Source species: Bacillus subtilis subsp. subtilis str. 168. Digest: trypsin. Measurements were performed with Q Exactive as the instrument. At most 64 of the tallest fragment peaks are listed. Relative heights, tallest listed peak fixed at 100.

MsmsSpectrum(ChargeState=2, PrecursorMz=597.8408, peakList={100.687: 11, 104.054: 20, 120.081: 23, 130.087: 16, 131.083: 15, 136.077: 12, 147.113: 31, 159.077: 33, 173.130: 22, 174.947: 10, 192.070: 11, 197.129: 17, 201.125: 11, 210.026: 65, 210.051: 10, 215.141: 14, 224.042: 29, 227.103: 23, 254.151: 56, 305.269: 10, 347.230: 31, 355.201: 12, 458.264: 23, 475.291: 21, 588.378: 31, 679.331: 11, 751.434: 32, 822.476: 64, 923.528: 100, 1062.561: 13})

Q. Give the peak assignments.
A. y1 = 147.11 | y3 = 347.23 | y4 = 475.29 | y5 = 588.38 | y6 = 751.43 | y7 = 822.48 | y8 = 923.53 | b2 = 159.08 | y1-NH3 = 130.09 | y4-NH3 = 458.26 | b3-H2O = 254.15 | b4-H2O = 355.20 | a2 = 131.08 | internal SL-CO = 173.13 | internal LT-H2O = 197.13 | internal SL = 201.13 | internal LT = 215.14 | imm(Y) = 136.08

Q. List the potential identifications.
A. ASLTAYIQSLK - 99%

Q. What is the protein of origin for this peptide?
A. Iron permease EfeU (efeU, P39595), residues 127 to 137.

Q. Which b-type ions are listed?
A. b2.

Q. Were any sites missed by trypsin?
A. It has none.

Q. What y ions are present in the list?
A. y1, y3, y4, y5, y6, y7 and y8.